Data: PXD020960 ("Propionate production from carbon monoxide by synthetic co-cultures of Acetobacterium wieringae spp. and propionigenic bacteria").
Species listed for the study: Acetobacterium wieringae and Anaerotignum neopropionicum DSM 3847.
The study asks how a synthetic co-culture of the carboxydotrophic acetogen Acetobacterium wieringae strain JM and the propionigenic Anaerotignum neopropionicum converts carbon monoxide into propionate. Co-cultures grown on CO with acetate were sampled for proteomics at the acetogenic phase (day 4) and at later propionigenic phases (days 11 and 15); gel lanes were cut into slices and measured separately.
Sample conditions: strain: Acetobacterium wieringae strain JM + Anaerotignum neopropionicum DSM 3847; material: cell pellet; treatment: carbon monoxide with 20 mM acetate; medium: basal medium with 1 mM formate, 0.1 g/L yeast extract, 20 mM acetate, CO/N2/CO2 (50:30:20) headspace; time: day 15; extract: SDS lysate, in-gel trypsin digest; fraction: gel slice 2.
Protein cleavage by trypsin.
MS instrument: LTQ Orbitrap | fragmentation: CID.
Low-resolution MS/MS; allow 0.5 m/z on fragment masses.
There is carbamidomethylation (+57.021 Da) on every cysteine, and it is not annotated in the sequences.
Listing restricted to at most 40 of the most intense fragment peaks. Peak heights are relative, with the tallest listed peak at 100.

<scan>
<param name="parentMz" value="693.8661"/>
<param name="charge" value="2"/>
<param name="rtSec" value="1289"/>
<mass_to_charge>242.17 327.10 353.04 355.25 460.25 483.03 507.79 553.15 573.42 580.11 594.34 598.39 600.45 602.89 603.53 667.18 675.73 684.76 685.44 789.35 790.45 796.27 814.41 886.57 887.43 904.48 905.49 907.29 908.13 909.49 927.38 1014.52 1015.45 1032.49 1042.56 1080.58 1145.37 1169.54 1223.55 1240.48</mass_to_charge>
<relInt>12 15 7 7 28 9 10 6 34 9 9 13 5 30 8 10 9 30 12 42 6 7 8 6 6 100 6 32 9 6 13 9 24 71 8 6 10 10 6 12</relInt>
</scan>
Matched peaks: {"242.17": "b(3)", "327.10": "a(4)", "355.25": "b(4)", "460.25": "y(4)", "483.03": "b(5)", "507.79": "y(9)-H2O++", "573.42": "y(5)", "580.11": "b(6)-H2O", "598.39": "b(6)", "667.18": "b(7)-H2O", "684.76": "prec-H2O++", "789.35": "y(7)", "790.45": "y(7) M+1", "796.27": "b(8)-H2O", "814.41": "b(8)", "886.57": "y(8)-H2O", "904.48": "y(8)", "905.49": "y(8) M+1", "909.49": "b(9)-H2O", "927.38": "b(9)", "1014.52": "y(9)-H2O", "1015.45": "y(9)-NH3", "1032.49": "y(9)", "1145.37": "y(10)", "1169.54": "b(11)", "1223.55": "b(12)-NH3", "1240.48": "b(12)"}
Candidate peptides: {"LGALQDSEINQAK": 0.99}
Error: +1.9 ppm
Explained intensity: 78%
Bond coverage: 8 of 12
Measured neutral mass: 1385.718 Da